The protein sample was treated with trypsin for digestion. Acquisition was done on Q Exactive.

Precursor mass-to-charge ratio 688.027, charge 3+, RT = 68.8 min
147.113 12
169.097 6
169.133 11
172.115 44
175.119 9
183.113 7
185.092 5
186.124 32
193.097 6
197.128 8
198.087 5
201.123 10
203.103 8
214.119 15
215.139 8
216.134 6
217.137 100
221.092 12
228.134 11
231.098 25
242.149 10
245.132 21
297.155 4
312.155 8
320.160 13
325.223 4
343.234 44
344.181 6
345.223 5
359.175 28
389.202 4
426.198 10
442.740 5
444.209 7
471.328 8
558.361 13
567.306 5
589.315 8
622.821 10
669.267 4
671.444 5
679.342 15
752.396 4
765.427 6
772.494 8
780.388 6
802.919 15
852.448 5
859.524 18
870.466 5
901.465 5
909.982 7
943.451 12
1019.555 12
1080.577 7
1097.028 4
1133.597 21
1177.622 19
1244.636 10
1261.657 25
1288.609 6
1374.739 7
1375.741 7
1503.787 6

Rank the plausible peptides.
MLNVTEIQNC[Carbamidomethyl]STLSKPVK
Conf.: 0.99

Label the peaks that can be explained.
147.113 = y1, 343.234 = y3, 471.328 = y4, 558.361 = y5, 671.444 = y6, 772.494 = y7, 859.524 = y8, 1019.555 = y9, 1133.597 = y10, 567.306 = y10^2+, 1261.657 = y11, 1374.739 = y12, 1503.787 = y13, 752.396 = y13^2+, 802.919 = y14^2+, 852.448 = y15^2+, 245.132 = b2, 359.175 = b3, 325.223 = y3-H2O, 1244.636 = y11-NH3, 622.821 = y11-NH3^2+, 217.137 = a2, 169.133 = int(PV-CO), 183.113 = int(VT-H2O), 186.124 = int(NV-CO), 197.128 = int(PV), 201.123 = int(VT), 203.103 = int(TE-CO), 214.119 = int(NV), 215.139 = int(TL), 216.134 = int(SK), 228.134 = int(LN), 231.098 = int(TE), 242.149 = int(IQ), 344.181 = int(TEI), 389.202 = int(STLS), 444.209 = int(NVTE), 1375.741 = y12 isotope

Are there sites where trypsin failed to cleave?
The peptide contains none.

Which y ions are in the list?
y1, y3, y4, y5, y6, y7, y8, y9, y10, y11, y12, y13, y14 and y15.

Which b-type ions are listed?
b2 and b3.